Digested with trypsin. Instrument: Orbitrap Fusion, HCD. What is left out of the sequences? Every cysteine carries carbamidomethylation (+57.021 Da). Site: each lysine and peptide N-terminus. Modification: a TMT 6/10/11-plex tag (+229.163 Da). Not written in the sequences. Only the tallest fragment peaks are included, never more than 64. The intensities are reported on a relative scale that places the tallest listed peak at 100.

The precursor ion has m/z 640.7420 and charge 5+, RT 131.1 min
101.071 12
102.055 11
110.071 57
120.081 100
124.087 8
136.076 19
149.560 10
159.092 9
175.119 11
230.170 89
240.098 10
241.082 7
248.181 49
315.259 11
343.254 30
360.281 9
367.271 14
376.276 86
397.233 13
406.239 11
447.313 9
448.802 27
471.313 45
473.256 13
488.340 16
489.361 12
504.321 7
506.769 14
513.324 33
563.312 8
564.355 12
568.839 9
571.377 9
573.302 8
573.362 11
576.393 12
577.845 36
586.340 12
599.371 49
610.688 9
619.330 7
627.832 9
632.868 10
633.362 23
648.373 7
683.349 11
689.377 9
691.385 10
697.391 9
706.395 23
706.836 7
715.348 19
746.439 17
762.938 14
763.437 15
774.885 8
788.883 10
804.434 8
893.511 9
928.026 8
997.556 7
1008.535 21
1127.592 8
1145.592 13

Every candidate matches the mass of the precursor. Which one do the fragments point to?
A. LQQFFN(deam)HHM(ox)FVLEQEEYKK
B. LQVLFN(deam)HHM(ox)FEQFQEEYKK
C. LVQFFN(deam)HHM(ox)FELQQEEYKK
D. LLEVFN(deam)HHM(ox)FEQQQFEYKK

A, peptide LQQFFN(deam)HHM(ox)FVLEQEEYKK. Matching b and y ions: 17 for A, 7 for B, 6 for C and 6 for D.

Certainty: 98%
Assignments:
- 376.276: y(1)+
- 367.271: y(2)++
- 448.802: y(3)++
- 513.324: y(4)++
- 577.845: y(5)++
- 706.395: y(7)++
- 762.938: y(8)++
- 343.254: b(1)+
- 471.313: b(2)+
- 599.371: b(3)+
- 746.439: b(4)+
- 893.511: b(5)+
- 1008.535: b(6)+
- 1145.592: b(7)+
- 573.302: b(7)++
- 715.348: b(9)++
- 788.883: b(10)++
- 504.321: y(4)-H2O++
- 568.839: y(5)-H2O++
- 632.868: y(6)-H2O++
- 633.362: y(6)-NH3++
- 697.391: y(7)-H2O++
- 1127.592: b(7)-H2O+
- 706.836: b(9)-NH3++
- 315.259: a(1)+
- 571.377: a(3)+
- 101.071: Imm-Q
- 102.055: Imm-E
- 110.071: Imm-H
- 120.081: Imm-F
- 136.076: Imm-Y
- 230.170: intact tag
- 763.437: y(8)++ isotope